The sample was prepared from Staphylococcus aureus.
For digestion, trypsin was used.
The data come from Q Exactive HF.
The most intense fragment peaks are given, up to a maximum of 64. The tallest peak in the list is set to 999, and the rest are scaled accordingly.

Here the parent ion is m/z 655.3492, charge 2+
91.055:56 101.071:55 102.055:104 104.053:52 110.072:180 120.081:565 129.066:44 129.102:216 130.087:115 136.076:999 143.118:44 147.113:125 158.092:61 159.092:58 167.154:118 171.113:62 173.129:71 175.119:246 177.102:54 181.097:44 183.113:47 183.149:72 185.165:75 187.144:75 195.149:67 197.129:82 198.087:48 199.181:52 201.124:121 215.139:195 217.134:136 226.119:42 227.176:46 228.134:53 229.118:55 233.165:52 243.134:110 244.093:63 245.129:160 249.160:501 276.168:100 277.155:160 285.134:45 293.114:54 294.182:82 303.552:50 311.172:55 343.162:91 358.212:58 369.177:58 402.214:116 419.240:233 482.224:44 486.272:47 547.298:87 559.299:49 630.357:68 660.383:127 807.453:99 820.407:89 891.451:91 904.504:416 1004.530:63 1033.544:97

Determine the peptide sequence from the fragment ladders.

Precursor: m/z 655.3492; charge: 2+; neutral mass: 1308.684 Da.

Here is the y series, read from the C-terminus and starting from water plus a proton (19.018):
y1 175.119: +156.101 = R
y3 419.240: +244.121 = a gap that could be F + P, or L/I + M
y4 547.298: +128.058 = Q
y5 660.383: +113.085 = L/I
y6 807.453: +147.070 = F
y7 904.504: +97.051 = P
y8 1033.544: +129.040 = E
The last y ion falls 276.15 short of MH+, which corresponds to a gap that could be L/I + Y

From these steps alone: <276.15>EPFLQ<244.121>R. I and L are not distinguished.

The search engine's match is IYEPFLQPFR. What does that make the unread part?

Gap 276.15 -> IY (276.147)
Gap 244.121 -> PF (244.121)
Total: 1308.687 Da calculated, 1308.684 Da from the precursor.

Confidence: 99%
Explained peaks:
* 101.071 = imm(Q)
* 102.055 = imm(E)
* 120.081 = imm(F)
* 136.076 = imm(Y)
* 158.092 = y1-NH3
* 175.119 = y1
* 217.134 = int PF-CO
* 226.119 = int QP
* 245.129 = int PF
* 249.160 = a2
* 277.155 = b2
* 293.114 = int YE
* 358.212 = int PFL
* 402.214 = y3-NH3
* 419.240 = y3
* 486.272 = int PFLQ
* 547.298 = y4
* 660.383 = y5
* 807.453 = y6
* 904.504 = y7
* 1033.544 = y8